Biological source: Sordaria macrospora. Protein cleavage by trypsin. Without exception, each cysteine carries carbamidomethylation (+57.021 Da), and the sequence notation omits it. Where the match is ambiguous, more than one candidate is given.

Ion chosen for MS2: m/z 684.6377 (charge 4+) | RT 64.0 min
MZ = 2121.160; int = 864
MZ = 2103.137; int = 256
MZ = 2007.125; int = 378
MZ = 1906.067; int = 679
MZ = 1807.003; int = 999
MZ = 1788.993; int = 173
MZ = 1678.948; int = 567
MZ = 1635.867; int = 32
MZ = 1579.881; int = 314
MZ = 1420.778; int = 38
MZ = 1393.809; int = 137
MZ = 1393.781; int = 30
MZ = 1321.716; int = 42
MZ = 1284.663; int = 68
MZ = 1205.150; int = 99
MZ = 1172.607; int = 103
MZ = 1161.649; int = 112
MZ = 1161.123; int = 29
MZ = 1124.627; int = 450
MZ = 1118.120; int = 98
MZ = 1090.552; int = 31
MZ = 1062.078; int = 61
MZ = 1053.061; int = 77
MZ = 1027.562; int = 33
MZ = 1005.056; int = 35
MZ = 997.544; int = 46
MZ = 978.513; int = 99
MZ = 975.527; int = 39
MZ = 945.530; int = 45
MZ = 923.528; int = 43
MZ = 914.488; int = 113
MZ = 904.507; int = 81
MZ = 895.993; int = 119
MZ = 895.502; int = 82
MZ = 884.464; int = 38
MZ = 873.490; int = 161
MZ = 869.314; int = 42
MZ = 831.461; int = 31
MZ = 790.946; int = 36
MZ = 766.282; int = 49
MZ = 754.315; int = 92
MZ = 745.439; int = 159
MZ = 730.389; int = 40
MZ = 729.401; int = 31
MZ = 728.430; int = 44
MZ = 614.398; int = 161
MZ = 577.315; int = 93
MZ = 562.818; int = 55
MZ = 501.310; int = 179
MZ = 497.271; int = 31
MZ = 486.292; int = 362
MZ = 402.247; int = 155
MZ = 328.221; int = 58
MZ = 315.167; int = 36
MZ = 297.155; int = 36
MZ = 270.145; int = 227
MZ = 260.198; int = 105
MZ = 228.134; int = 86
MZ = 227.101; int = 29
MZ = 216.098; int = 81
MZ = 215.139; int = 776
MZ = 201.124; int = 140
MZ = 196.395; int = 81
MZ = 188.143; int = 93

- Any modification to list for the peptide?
  No, there is none to report.

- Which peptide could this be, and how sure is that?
  TLLSSINTVQVADRIPLGENKPELK, 0.99

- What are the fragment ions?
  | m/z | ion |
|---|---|
| 260.20 | y2 |
| 486.29 | y4 |
| 728.43 | y6 |
| 914.49 | y8 |
| 1027.56 | y9 |
| 1124.63 | y10 |
| 562.82 | y10^2 |
| 1393.81 | y12 |
| 1579.88 | y14 |
| 1678.95 | y15 |
| 1807.00 | y16 |
| 1906.07 | y17 |
| 2007.13 | y18 |
| 2121.16 | y19 |
| 1161.12 | y21^2 |
| 215.14 | b2 |
| 328.22 | b3 |
| 729.40 | b7 |
| 831.46 | y15-NH3^2 |
| 1788.99 | y16-H2O |
| 895.50 | y16-NH3^2 |
| 2103.14 | y19-H2O |
| 1053.06 | b20-NH3^2 |
| 201.12 | internal LS |
| 216.10 | internal NT |
| 227.10 | internal PE |
| 228.13 | internal IN |
| 297.16 | internal SIN-H2O |
| 315.17 | internal SIN |